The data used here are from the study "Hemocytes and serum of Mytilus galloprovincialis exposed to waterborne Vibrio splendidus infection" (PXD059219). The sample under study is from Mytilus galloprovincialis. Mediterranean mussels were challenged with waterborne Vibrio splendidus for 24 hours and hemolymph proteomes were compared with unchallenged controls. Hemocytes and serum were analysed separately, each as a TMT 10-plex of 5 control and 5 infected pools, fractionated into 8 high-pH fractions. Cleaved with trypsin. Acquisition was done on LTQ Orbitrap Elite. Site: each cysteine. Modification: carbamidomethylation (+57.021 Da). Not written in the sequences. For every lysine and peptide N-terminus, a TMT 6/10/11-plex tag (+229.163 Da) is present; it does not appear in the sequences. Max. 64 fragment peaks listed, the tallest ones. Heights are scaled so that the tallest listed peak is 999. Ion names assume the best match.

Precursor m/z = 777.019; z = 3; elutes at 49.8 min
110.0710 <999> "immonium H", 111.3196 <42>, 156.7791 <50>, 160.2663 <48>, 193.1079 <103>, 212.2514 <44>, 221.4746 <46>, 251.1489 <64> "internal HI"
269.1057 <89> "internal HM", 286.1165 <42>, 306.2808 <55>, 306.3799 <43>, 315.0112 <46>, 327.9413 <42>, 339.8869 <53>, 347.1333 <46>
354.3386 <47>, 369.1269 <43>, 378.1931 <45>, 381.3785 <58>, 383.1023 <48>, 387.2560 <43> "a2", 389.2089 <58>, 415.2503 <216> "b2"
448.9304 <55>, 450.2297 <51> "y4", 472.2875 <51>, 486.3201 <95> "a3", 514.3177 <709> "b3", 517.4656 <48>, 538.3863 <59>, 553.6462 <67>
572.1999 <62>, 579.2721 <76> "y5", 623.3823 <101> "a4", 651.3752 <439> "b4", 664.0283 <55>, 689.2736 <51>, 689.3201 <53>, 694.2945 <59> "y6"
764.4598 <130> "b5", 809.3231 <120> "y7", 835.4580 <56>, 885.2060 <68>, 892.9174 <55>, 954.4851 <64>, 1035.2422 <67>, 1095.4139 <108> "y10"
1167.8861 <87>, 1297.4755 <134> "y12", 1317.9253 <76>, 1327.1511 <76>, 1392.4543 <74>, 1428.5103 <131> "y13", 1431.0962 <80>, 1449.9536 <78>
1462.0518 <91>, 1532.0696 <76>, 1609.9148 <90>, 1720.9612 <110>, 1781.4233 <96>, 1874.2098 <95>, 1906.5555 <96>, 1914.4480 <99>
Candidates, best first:
1. NAVHIHMSDGNDDDESSTR - 99%
Modified residues: only the fixed ones
Calculated monoisotopic mass: 2328.0240 Da
Explained intensity: 54%
Backbone bonds with an ion: 11 of 18
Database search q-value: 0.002
Protein match: Superoxide dismutase, Cu-Zn family (MGAL_10B006249, A0A8B6H5V4)
Position in protein: 68-86
Species: Mytilus galloprovincialis
Observed mass: 2328.035 Da
Order not shown by the fragments: N1-A2, S8-D9, G10-D12, S16-R19